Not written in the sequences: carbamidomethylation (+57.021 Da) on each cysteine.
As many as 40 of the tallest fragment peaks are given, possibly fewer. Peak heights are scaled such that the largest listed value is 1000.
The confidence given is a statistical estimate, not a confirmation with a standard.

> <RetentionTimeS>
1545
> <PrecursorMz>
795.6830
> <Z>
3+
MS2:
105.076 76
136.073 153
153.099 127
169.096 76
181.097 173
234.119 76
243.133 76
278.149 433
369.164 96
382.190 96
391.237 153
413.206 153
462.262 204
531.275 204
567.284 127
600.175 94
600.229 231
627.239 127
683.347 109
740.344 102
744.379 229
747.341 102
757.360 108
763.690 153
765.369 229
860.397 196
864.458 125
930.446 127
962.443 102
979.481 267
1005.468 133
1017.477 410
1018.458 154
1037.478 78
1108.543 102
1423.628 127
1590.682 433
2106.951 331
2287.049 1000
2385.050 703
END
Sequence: T[Phospho]PPSTTPTVDYQSADSEHLMK
Estimated confidence: 98%
Calculated monoisotopic mass: 2384.0243 Da
Bonds covered: 7 of 20
Precursor neutral mass: 2384.027 Da
Annotation: 181.097 b2-98 | 278.149 b3-98 | 391.237 y3 | 413.206 internal PTVD | 567.284 b6-98 | 744.379 y6 | 765.369 b8-98 | 864.458 b9-98 | 930.446 y8 | 962.443 b9 | 979.481 b10-98 | 1005.468 y18^2 | 1017.477 y9 | 1423.628 y12 | 2106.951 y19 | 2385.050 p

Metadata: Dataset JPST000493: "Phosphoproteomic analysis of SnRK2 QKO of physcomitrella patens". Experimental condition: organism: Physcomitrella patens. The proteins had been digested by trypsin. Analysis was carried out on TripleTOF 5600.